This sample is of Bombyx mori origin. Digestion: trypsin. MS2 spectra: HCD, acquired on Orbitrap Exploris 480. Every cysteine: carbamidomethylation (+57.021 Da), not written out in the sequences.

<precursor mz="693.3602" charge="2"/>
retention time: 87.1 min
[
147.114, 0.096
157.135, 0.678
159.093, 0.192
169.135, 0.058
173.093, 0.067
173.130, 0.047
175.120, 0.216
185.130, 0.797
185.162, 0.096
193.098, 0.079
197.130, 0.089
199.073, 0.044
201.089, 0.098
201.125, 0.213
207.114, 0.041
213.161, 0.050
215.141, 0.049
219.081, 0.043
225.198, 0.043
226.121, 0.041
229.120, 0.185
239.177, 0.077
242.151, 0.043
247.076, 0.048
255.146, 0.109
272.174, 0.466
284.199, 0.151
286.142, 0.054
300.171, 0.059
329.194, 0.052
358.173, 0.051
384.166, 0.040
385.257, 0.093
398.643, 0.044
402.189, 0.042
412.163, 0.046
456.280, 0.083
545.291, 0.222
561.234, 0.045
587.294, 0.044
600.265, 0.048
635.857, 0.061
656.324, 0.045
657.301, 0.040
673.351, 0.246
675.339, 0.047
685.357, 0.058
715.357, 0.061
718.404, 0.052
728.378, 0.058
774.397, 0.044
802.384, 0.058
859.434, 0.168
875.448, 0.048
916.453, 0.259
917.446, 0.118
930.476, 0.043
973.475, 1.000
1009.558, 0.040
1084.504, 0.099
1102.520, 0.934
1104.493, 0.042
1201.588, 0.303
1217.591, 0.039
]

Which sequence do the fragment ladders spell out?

In neutral form, the 2+ precursor at m/z 693.3602 has a mass of 1384.706 Da.

The y ions, taken from the C-terminus, build up from water plus a proton (19.018):
y1 175.120: +156.102 = R
y2 272.174: +97.054 = P
y3 385.257: +113.083 = L/I
y4 545.291: +160.034 = C(+57.02)
y5 673.351: +128.060 = Q
y6 859.434: +186.083 = W
y7 916.453: +57.019 = G
y8 973.475: +57.022 = G
y9 1102.520: +129.045 = E
y10 1201.588: +99.068 = V
Going from the last y ion to the whole peptide (MH+): 184.13 = possibly A + L/I

Reading from the N-terminal end, the b series starts at a proton (1.007):
b2 185.130: +184.123 = possibly A + L/I
b3 284.199: +99.069 = V

From these steps alone: [184.123]VEGGWQCLPR. L is written for L/I.

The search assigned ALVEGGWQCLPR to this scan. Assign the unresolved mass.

The gap of 184.123 is AL, calculated 184.121.
Calculated mass 1384.692 Da; observed 1384.706 Da.

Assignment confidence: very strong
Interpreted peaks:
157.135,a2
159.093,immonium W
175.120,y1
185.130,b2
201.125,int. VE-CO
213.161,int. LV
229.120,int. VE
255.146,y2-NH3
272.174,y2
284.199,b3
286.142,int. VEG
385.257,y3
545.291,y4
656.324,y5-NH3
673.351,y5
859.434,y6
916.453,y7
973.475,y8
1084.504,y9-H2O
1102.520,y9
1201.588,y10